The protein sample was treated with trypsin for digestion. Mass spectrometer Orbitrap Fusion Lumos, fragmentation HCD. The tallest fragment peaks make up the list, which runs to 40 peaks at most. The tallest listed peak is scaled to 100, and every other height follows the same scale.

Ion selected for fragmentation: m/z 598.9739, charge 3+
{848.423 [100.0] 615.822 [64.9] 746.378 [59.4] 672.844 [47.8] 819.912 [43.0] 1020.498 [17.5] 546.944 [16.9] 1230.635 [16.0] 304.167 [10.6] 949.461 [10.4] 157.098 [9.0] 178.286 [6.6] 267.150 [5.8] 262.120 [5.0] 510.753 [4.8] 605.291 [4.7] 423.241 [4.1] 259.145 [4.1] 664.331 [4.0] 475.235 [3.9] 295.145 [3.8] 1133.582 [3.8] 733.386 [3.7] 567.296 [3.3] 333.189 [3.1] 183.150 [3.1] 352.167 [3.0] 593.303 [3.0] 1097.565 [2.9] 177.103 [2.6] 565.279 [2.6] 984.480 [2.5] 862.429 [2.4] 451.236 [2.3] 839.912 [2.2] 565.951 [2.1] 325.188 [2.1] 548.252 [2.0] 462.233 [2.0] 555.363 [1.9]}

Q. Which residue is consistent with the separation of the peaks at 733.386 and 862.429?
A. The interval measures 129.043 and matches glutamate (E), residue mass 129.043.

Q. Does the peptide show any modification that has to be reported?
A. Modified: yes (methylation on E12).

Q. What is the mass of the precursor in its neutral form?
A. First m/z − 1.00728, then × 3: 1793.900 Da.

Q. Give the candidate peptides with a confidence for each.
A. VGFFNPIASEKE(me)EGTR - fairly high, 85%

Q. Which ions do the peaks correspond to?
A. 333.189 [y3] | 462.233 [y4] | 605.291 [y5] | 733.386 [y6] | 862.429 [y7] | 949.461 [y8] | 475.235 [y8 2+] | 1020.498 [y9] | 510.753 [y9 2+] | 1133.582 [y10] | 567.296 [y10 2+] | 1230.635 [y11] | 615.822 [y11 2+] | 672.844 [y12 2+] | 746.378 [y13 2+] | 819.912 [y14 2+] | 546.944 [y14 3+] | 848.423 [y15 2+] | 565.951 [y15 3+] | 157.098 [b2] | 304.167 [b3] | 451.236 [b4] | 565.279 [b5] | 664.331 [y12-NH3 2+] | 839.912 [y15-NH3 2+] | 548.252 [b5-NH3] | 423.241 [a4] | 593.303 [precursor-NH3 3+] | 262.120 [int. FN] | 267.150 [int. FF-CO] | 295.145 [int. FF] | 325.188 [int. NPI] | 352.167 [int. GFF]